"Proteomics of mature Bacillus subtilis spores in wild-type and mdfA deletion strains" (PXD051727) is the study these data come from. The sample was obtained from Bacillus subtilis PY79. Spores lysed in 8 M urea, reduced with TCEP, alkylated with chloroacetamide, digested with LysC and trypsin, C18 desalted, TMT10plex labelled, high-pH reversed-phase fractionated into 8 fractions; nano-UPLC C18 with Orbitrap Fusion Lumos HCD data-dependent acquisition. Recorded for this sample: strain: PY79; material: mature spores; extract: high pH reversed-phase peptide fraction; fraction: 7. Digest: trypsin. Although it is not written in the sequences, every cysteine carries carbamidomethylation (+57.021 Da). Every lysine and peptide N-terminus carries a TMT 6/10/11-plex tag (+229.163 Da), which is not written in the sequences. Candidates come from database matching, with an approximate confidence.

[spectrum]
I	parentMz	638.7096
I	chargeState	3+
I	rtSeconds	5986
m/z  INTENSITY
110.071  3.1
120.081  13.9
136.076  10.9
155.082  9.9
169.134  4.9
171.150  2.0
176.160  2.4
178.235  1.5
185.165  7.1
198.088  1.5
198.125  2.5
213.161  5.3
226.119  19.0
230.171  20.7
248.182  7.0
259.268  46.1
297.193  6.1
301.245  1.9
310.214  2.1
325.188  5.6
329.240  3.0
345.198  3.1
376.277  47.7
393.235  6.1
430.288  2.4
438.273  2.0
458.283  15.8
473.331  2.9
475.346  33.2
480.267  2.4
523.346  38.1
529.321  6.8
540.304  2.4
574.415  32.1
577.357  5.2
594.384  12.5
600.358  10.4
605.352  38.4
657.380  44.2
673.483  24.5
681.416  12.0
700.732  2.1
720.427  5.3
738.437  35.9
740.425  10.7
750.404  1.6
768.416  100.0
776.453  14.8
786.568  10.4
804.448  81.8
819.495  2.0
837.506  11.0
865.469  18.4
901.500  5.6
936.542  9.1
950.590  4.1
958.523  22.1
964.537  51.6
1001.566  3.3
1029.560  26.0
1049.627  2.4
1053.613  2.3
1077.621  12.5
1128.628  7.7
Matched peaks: 376.277 (y1) | 523.346 (y2) | 594.384 (y3) | 681.416 (y4) | 738.437 (y5) | 837.506 (y6) | 950.590 (y7) | 329.240 (b1) | 458.283 (b2) | 605.352 (b3) | 768.416 (b4) | 865.469 (b5) | 964.537 (b6) | 1077.621 (b7) | 720.427 (y5-H2O) | 819.495 (y6-H2O) | 750.404 (b4-H2O) | 301.245 (a1) | 430.288 (a2) | 577.357 (a3) | 740.425 (a4) | 936.542 (a6) | 1049.627 (a7) | 185.165 (int. VL-CO) | 213.161 (int. VL) | 310.214 (int. PVL) | 120.081 (Imm-F) | 136.076 (Imm-Y) | 230.171 (intact tag)
Leading candidate: VEFYPVLVGSAFK
Conf.: very high, 99%
Not ruled out: none
Modifications: only the fixed ones
Formula: C88[13C]8H146N16[15N]2O22
Calculated monoisotopic mass: 1913.1068 Da
Backbone bonds with an ion: 12 of 12
Taxon: Bacillus subtilis
Order taken from the database: none